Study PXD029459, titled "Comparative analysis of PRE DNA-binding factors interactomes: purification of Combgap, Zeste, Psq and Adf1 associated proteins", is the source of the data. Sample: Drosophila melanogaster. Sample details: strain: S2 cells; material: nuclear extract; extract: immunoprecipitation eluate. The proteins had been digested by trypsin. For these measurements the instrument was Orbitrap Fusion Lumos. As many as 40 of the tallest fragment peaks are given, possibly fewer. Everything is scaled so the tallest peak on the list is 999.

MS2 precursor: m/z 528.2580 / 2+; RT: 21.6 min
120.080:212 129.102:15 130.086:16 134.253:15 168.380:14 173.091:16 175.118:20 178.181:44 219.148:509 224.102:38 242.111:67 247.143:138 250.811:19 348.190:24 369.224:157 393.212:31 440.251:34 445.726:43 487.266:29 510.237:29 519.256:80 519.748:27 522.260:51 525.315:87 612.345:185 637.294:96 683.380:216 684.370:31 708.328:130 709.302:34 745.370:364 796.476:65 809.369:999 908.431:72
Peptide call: FVTADEM(+15.99)VK (prob. 99%)
Theoretical neutral mass: 1054.5005 Da
Precursor mass error: +0.9 ppm
Matched intensity: 72%
Cleavages seen: 6 of 8
Residues whose order the peaks leave open: M7-K9
Interpreted peaks: 809.369 [y7] | 219.148 [a2] | 745.370 [y7-64] | 120.080 [F immonium] | 247.143 [b2] | 708.328 [y6] | 637.294 [y5] | 519.256 [prec-18(2+)] | 908.431 [y8] | 522.260 [y4] | 445.726 [y8-18(2+)] | 393.212 [y3] | 519.748 [prec-17(2+)] | 348.190 [b3] | 173.091 [int TA] | 130.086 [y1-17] | 129.102 [y1-18]